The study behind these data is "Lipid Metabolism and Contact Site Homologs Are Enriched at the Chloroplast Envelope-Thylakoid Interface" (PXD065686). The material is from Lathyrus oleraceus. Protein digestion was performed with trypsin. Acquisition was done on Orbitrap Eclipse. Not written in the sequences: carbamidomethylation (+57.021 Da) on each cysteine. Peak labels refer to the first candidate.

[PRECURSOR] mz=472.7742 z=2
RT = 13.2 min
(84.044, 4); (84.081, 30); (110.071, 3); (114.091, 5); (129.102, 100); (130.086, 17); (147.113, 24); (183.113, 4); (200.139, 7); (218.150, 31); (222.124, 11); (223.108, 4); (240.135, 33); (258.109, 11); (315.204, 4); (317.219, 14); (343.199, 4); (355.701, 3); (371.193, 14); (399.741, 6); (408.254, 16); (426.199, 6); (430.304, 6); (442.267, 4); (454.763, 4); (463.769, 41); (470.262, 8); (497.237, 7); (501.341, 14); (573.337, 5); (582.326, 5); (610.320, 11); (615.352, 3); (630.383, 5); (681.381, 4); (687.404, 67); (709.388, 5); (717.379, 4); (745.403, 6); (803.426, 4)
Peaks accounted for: 147.113 (y1 +K); 218.150 (y2 +A); 317.219 (y3 +V); 430.304 (y4 +L); 501.341 (y5 +A); 630.383 (y6 +E); 687.404 (y7 +G); 408.254 (y8^2+ +K); 129.102 (y1-18); 130.086 (y1-17); 200.139 (y2-18); 399.741 (y8-17^2+); 240.135 (b2-18); 426.199 (b4-18); 497.237 (b5-18); 610.320 (b6-18); 709.388 (b7-18); 463.769 (parent-18^2+); 258.109 (GEA internal); 371.193 (GEAL internal); 84.044 (E-18 immonium); 84.081 (K-17 immonium)
What it could be:
- EKGEALVAK (confident, 99%)
Molecular formula: C41H73N11O14 | Intensity explained: 85% | Measured neutral mass: 943.534 Da